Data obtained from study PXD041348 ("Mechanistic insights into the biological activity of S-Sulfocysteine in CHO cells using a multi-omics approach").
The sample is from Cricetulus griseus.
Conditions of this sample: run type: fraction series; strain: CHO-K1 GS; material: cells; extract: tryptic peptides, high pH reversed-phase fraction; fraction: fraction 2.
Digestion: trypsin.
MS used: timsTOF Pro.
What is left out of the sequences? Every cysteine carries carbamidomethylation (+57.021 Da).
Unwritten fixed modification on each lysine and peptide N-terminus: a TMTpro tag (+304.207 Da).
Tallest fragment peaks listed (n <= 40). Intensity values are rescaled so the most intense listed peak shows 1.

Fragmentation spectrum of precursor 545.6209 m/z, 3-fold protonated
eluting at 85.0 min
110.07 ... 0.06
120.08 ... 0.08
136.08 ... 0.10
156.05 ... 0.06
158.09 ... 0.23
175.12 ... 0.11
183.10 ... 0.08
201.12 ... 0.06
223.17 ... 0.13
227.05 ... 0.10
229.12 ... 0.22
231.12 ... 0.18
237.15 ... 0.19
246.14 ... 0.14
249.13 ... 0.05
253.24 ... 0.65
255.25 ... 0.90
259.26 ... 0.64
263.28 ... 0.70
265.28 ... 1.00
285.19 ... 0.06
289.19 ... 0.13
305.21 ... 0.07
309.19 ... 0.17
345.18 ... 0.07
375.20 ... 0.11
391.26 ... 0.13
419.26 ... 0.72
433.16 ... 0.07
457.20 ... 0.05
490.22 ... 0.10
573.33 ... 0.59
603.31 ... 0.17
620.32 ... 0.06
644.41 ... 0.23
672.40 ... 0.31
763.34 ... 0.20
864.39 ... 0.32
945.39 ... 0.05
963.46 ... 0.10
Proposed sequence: NPGVVTCLDEAR (confidence 99%)
PTMs: only the fixed ones
Chemical formula: C62[13C]7H116N18[15N]2O23S
Calculated mass: 1633.8418 Da
Mass error: -0.6 ppm
Intensity explained: 39%
Bonds covered: 9 of 11
Source protein: Ubiquitin-like modifier-activating enzyme 1 (Uba1, G3IBG3)
Protein's organism: Cricetulus griseus
Precursor neutral mass: 1633.841 Da
Specificity: one end was not made by the enzyme
Matched peaks:
158.09	y1-NH3
175.12	y1
229.12	y2-NH3
305.21	cleaved tag
375.20	y3
391.26	a1
419.26	b1
490.22	y4
573.33	b3
603.31	y5
644.41	a4
672.40	b4
763.34	y6
864.39	y7
963.46	y8